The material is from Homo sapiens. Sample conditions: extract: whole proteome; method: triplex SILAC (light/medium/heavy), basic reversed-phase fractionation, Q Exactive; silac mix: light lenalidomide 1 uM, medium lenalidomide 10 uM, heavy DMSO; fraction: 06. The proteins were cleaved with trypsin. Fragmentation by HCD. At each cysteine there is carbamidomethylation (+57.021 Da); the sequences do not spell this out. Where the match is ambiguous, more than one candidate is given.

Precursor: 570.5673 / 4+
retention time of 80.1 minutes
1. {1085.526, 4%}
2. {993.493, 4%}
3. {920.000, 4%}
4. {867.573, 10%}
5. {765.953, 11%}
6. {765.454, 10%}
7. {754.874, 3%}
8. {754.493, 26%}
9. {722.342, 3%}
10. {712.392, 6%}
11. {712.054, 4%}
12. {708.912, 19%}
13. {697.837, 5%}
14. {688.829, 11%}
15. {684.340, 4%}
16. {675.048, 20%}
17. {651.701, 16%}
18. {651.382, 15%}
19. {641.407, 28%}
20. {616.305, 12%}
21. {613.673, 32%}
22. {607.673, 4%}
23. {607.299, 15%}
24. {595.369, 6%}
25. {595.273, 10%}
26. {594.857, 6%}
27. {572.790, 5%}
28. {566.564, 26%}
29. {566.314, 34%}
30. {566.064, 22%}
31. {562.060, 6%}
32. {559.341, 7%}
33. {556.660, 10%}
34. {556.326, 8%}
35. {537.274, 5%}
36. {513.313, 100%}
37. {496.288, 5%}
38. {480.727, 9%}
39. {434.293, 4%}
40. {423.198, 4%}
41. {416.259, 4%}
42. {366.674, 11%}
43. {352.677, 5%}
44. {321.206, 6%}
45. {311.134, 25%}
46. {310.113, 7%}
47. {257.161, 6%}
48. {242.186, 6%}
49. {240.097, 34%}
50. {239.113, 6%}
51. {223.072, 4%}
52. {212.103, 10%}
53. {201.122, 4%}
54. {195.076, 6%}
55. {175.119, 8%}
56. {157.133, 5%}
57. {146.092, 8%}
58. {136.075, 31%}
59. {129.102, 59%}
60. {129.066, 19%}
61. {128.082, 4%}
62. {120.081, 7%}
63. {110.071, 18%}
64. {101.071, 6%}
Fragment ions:
175.119: y1
416.259: y3
513.313: y4
257.161: y4++
641.407: y5
321.206: y5++
754.493: y6
867.573: y7
434.293: y7++
559.341: y9++
594.857: y10++
708.912: y12++
765.454: y13++
556.326: y14+++
920.000: y16++
613.673: y16+++
675.048: y18+++
496.288: y4-NH3
239.113: b2-H2O
240.097: b2-NH3
311.134: b3-NH3
366.674: b7-H2O++
480.727: b9-H2O++
537.274: b10-H2O++
572.790: b11-H2O++
616.305: b12-H2O++
697.837: b13-H2O++
754.874: b14-NH3++
101.071: a1
566.064: prec-H2O++++
566.314: prec-NH3++++
242.186: internal LK
310.113: internal GDH
423.198: internal LGDH
110.071: imm H
136.075: imm Y
556.660: y14+++ isotope
566.564: prec-NH3++++ isotope
765.953: y13++ isotope
Interpretation: QQALGDHLDLASYLLKPIQR - confident
Modifications: none
Molecular formula: C102H167N29O30
Precursor error: -1.4 ppm
Intensity explained: 71%
Protein: Puratrophin-1 (PLEKHG4, Q58EX7)
Taxon: Homo sapiens
Order not shown by the fragments: A3-L4, G5-D6, D9-L10, S12-Y13, I18-Q19